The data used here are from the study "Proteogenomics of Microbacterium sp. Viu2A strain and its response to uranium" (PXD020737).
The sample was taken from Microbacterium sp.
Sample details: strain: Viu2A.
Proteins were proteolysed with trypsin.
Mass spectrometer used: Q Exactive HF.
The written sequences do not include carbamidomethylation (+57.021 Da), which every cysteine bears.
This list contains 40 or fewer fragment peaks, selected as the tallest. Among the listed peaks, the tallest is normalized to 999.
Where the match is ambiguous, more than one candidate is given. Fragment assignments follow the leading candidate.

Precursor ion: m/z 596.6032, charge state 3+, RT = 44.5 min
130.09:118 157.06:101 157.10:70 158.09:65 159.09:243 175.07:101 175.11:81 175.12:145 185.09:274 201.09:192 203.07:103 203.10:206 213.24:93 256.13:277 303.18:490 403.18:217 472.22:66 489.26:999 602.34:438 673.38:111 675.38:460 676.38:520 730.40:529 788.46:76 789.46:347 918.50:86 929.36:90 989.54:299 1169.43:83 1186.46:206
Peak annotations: 175.12 is y1 | 303.18 is y3 | 489.26 is y4 | 602.34 is y5 | 673.38 is y6 | 730.40 is y7 | 203.07 is b2 | 929.36 is b9 | 1186.46 is b12 | 158.09 is y1-NH3 | 472.22 is y4-NH3 | 1169.43 is b12-NH3 | 175.07 is a2 | 159.09 is Imm-W
Likeliest peptide: SDSTHEGTNEGALWGAR
ID confidence: 99%
Modifications: none; Monoisotopic mass: 1786.7871 Da; Precursor mass error: +0.4 ppm; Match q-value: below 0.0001; From protein: Argininosuccinate lyase (argH, A0AAD3X464); Position in protein: 2-18